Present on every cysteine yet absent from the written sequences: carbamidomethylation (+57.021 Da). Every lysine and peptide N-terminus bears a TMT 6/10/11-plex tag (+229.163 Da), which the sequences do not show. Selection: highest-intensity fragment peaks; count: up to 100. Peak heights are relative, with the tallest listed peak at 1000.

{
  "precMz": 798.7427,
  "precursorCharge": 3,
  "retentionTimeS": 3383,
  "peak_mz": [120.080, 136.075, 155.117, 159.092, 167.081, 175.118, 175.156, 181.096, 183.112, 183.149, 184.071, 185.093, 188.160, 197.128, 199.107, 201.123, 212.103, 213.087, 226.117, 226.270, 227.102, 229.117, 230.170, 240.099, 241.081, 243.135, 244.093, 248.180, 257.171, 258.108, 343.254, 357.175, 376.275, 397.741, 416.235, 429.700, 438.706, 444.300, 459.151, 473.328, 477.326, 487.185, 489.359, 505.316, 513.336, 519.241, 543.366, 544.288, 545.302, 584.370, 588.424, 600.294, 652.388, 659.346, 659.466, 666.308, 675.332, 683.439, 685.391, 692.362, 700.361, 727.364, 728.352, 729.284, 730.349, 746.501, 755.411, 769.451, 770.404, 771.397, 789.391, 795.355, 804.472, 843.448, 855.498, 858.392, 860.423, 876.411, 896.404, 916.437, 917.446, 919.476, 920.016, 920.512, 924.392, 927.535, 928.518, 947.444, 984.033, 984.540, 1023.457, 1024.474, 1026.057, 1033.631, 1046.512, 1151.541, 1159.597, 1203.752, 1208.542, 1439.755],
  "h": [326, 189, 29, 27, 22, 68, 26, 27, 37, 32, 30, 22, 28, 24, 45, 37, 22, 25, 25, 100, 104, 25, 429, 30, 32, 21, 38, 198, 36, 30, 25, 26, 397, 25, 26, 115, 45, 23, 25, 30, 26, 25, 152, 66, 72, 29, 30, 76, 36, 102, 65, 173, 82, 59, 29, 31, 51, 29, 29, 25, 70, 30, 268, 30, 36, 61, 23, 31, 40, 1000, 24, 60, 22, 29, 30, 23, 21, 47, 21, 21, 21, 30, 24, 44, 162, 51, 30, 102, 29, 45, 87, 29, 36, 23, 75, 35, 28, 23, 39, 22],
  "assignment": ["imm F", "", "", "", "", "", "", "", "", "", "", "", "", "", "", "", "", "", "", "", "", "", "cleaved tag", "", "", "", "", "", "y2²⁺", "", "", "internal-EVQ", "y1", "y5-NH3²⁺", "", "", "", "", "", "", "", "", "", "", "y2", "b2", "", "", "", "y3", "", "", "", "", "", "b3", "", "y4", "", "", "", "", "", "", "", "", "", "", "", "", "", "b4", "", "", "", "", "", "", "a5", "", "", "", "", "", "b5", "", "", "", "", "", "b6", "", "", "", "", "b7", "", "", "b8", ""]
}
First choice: CEFEEVQGFLDQVAHK 99%
Mods: only the fixed ones; Theoretical neutral mass: 2393.2091 Da; Mass error: -1.2 ppm; Matched intensity: 28%; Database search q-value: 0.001; Taxon: Homo sapiens; Order not fixed by the main ion series: C1-E2, F9-Q12

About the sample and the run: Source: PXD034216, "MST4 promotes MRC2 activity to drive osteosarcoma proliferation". Origin (species): Homo sapiens. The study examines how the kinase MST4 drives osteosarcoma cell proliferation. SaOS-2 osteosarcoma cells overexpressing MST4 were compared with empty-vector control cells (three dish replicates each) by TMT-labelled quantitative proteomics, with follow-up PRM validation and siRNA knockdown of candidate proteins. Sample details: strain: SaOS-2; material: osteosarcoma cells; tmt mix: MST4 overexpression and empty vector control, three replicates each. The proteins had been digested by trypsin. The measurements used Orbitrap Fusion as the mass spectrometer and HCD for fragmentation.